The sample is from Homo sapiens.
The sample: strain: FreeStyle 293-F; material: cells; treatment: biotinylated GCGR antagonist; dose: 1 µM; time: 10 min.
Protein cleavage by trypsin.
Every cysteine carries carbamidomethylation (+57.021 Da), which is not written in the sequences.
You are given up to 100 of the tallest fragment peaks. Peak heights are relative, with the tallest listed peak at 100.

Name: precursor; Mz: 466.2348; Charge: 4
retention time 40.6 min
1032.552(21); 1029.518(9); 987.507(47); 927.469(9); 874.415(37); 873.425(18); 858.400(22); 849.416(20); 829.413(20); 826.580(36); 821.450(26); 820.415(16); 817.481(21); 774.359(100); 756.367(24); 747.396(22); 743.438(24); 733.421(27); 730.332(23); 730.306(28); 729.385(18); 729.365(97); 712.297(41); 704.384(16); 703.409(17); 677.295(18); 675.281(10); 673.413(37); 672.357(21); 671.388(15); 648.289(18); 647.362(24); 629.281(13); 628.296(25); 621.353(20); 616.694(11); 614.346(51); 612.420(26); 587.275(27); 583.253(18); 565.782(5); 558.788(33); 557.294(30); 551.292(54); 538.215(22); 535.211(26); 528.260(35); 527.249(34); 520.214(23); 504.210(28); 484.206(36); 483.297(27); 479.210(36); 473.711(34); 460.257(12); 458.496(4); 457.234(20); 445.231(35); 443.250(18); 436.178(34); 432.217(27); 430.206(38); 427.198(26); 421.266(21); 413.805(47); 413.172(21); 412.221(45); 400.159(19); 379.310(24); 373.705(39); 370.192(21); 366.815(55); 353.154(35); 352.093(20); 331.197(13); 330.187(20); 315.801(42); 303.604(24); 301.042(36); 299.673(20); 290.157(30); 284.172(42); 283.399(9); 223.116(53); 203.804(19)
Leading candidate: HHLGDDVVLFTTDGAHK
Confidence: 0.99
Could also be: none
Modifications: none
Molecular formula: C82H124N24O26
Error: -0.9 ppm
Matched intensity: 22%
Cleavages seen: 9 of 16
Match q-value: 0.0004
Protein: Beta-galactosidase (GLB1, P16278)
Stretches of unproven order: H1-G4, L9-F10, D13-A15
Explained peaks:
223.116 b4++
284.172 y2
370.192 b3-H2O
430.206 y8-NH3++
445.231 b4
527.249 y5
628.296 y6
675.281 b6
729.365 y7
774.359 b7
849.416 b16-H2O++
858.400 b16++
873.425 b8